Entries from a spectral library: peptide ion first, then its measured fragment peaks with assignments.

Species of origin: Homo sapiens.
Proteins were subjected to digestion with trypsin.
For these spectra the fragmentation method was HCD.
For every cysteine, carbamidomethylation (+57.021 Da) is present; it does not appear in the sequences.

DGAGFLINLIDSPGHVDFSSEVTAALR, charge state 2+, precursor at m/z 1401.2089
228.134 76 internal IN
288.202 89 y2+
301.113 91 b4+
318.180 69 internal GFL
333.155 73 internal GAGF
341.218 137 internal LIN
359.239 150 y3+
369.175 103
420.186 126 a5+
430.171 97 b5-H2O+
430.276 119 y4+
446.239 107
448.182 309 b5+
454.301 74 internal LINL
516.245 190
531.325 261 y5+
533.270 162 a6+
543.256 232 b6-H2O+
559.324 72
561.266 554 b6+
629.330 109
630.397 192 y6+
646.356 114 a7+
656.340 189 b7-H2O+
658.284 80
674.350 294 b7+
771.365 216 b8-NH3+
788.392 211 b8+
793.400 110 y15++
836.917 147 y16++
846.468 134 y8+
883.467 104 b9-H2O+
884.454 216 b9-NH3+
901.477 498 b9+
933.498 239 y9+
997.540 71 b10-NH3+
1007.515 84 y19++
1014.561 147 b10+
1064.537 248 y20++
1080.568 610 y10+
1121.084 160 y21++
1129.588 124 b11+
1177.625 131 y22++
1178.599 83
1195.594 519 y11+
1294.664 349 y12+
1343.700 202 y26++
1344.199 374 y26++ isotope
1383.700 84
1392.211 181 parent-H2O++
1392.707 537 parent-NH3++
1431.722 156 y13+
1488.746 234 y14+
1507.755 103 b15+
1585.798 999 y15+
1606.823 91 b16+
1672.829 800 y16+
1721.857 78 b17+
1787.863 610 y17+
1789.823 165
1900.944 328 y18+
1902.911 105
2014.024 110 y19+
2128.073 239 y20+
Assignment confidence: 0.99